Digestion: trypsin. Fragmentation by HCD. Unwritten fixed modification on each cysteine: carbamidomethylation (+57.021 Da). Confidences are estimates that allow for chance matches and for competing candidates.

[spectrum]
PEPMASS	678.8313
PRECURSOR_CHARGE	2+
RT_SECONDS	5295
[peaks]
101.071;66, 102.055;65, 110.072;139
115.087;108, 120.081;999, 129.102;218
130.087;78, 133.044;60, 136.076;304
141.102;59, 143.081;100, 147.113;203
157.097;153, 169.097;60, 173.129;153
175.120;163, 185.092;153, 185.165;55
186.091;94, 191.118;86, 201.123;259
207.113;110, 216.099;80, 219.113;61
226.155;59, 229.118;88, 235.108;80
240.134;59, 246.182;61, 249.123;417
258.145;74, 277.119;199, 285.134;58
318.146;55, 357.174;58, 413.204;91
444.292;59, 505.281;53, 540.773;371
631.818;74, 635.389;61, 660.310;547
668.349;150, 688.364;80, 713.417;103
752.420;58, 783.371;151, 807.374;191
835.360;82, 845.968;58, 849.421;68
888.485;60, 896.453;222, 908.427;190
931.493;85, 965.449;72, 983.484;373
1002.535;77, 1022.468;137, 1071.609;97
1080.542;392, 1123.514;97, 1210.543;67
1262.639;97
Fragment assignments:
- 147.113: y1
- 246.182: y2
- 505.281: y4
- 668.349: y5
- 783.371: y6
- 896.453: y7
- 983.484: y8
- 1080.542: y9
- 540.773: y9²⁺
- 277.119: b2
- 1210.543: b10
- 129.102: y1-H2O
- 130.087: y1-NH3
- 249.123: a2
- 157.097: internal PS-CO
- 173.129: internal SL-CO
- 185.092: internal PS
- 201.123: internal SL
- 229.118: internal LD
- 413.204: internal PSLD
- 102.055: imm(E)
- 120.081: imm(F)
- 133.044: imm(C(cam))
- 136.076: imm(Y)
Leading candidate: FEPSLDYCVVK
Reliability: very high, 99%
Chemical formula: C62H93N13O19S
Precursor error: +3.6 ppm
Matched intensity: 57%
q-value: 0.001
Species: Candida albicans
Measured neutral mass: 1355.648 Da
Stretches of unproven order: F1-E2, C8-V9